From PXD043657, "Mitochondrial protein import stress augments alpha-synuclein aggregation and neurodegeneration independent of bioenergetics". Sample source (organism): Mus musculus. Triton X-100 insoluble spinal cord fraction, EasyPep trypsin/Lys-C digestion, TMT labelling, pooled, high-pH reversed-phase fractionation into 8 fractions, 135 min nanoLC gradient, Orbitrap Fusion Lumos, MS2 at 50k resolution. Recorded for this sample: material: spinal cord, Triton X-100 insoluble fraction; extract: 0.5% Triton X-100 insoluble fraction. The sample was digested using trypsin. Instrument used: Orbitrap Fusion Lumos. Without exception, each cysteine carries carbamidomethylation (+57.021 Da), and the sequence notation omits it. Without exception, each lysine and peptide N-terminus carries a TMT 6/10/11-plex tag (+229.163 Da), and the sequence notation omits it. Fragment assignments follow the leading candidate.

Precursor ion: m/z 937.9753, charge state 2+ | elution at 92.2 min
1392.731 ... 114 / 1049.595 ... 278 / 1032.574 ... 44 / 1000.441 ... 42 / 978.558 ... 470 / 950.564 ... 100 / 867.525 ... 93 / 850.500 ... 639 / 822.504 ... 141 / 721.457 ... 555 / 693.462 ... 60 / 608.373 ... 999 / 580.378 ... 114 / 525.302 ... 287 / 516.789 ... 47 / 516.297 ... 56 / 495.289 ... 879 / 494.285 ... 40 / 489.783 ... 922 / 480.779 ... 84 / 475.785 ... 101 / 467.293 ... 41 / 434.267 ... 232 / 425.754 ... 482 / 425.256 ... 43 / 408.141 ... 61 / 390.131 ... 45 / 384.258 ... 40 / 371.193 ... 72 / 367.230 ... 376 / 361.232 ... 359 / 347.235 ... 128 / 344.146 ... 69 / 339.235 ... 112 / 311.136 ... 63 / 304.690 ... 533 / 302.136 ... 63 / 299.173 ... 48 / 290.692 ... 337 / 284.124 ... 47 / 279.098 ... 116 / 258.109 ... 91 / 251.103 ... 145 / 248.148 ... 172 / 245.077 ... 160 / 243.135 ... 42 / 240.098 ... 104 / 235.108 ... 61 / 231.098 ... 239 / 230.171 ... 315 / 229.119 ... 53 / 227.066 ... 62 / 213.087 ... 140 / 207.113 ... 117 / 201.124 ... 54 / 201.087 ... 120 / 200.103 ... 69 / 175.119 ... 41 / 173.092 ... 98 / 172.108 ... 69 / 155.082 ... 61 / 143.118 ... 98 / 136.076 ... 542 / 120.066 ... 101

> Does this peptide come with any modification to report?
No, none to report.

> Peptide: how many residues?
The peptide has 14 residues.

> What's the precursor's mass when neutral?
1873.936 Da, found by subtracting 1.00728 from the m/z and multiplying the difference by 2.

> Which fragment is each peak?
| m/z | ion |
|---|---|
| 120.066 | y1 +T |
| 367.230 | b1 +H |
| 495.289 | b2 +Q |
| 608.373 | b3 +I |
| 721.457 | b4 +L |
| 850.500 | b5 +E |
| 978.558 | b6 +Q |
| 1049.595 | b7 +A |
| 525.302 | b7^2+ |
| 1392.731 | b10 +VED |
| 231.098 | y2-18 |
| 302.136 | y3-18 |
| 1032.574 | b7-17 |
| 516.297 | b7-18^2+ |
| 516.789 | b7-17^2+ |
| 339.235 | a1 |
| 467.293 | a2 |
| 580.378 | a3 |
| 693.462 | a4 |
| 822.504 | a5 |
| 950.564 | a6 |
| 172.108 | internal QA-28 |
| 173.092 | internal AE-28 |
| 200.103 | internal QA |
| 201.087 | internal AE |
| 201.124 | internal VE-28 |
| 207.113 | internal YA-28 |
| 227.066 | internal ED-18 |
| 229.119 | internal VE |
| 235.108 | internal YA |
| 240.098 | internal EQ-18 |
| 243.135 | internal LE |
| 245.077 | internal ED |
| 251.103 | internal DY-28 |
| 258.109 | internal EQ |
| 279.098 | internal DY |
| 299.173 | internal QAV |
| 344.146 | internal VED |
| 371.193 | internal LEQ |
| 390.131 | internal EDY-18 |
| 408.141 | internal EDY |
| 136.076 | imm. Y |
| 230.171 | cleaved tag |

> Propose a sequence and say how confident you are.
{"HQILEQAVEDYAET": "99%"}

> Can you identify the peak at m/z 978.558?
The m/z 978.558 peak is b6, meaning the first 6 residues (HQILEQ), charge 1+.